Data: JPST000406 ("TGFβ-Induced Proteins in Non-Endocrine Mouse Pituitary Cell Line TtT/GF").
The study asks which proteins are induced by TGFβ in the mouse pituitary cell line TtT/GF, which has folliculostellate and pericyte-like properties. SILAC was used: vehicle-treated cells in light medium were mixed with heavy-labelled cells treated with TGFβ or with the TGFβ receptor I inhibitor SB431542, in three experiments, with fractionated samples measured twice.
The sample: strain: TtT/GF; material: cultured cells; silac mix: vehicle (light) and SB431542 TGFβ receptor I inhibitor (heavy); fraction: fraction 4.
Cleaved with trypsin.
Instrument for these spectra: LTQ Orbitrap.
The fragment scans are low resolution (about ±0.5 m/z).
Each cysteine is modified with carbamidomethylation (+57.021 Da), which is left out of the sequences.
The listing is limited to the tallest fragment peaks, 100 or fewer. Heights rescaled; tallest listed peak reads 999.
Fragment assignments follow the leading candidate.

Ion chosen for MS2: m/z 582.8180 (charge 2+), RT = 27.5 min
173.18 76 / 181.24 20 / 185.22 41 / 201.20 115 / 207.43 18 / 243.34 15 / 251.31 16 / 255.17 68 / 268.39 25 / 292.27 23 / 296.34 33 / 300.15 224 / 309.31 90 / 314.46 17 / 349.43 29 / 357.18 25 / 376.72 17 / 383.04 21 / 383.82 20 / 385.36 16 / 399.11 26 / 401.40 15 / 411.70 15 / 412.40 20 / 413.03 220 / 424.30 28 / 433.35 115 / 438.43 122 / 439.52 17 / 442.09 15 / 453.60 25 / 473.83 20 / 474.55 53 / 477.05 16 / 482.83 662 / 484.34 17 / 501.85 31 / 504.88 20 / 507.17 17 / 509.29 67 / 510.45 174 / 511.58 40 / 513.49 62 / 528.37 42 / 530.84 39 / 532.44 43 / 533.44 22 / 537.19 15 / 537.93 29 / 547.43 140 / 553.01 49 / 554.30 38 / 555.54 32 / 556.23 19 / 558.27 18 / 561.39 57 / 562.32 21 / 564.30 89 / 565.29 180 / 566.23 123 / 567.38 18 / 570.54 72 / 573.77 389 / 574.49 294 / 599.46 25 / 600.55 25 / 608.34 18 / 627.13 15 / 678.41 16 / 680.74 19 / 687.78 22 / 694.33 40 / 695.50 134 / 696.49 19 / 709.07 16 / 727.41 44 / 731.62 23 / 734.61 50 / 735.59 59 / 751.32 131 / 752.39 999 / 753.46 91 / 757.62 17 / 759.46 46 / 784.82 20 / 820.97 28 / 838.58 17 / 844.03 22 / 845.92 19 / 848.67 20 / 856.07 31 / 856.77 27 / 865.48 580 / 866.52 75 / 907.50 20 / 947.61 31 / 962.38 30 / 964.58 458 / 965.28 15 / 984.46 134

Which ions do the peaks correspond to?
173.18 [a2+] | 201.20 [b2+] | 292.27 [y2-NH3+] | 300.15 [b3+] | 309.31 [y2+] | 413.03 [b4+] | 433.35 [y7++] | 438.43 [y3+] | 439.52 [y3+ 13C] | 482.83 [y8++] | 573.77 [p-H2O++] | 599.46 [b6+] | 695.50 [y5+] | 696.49 [y5+ 13C] | 727.41 [b7+] | 752.39 [y6+] | 753.46 [y6+ 13C] | 865.48 [y7+] | 866.52 [y7+ 13C] | 947.61 [y8-NH3+] | 964.58 [y8+] | 984.46 [b9+]

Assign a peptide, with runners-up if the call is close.
TVVIGEQEQR[Label:13C(6)]
Posterior probability: 99%

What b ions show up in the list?
b2, b3, b4, b6, b7 and b9.

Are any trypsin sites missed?
Missed cleavages: none.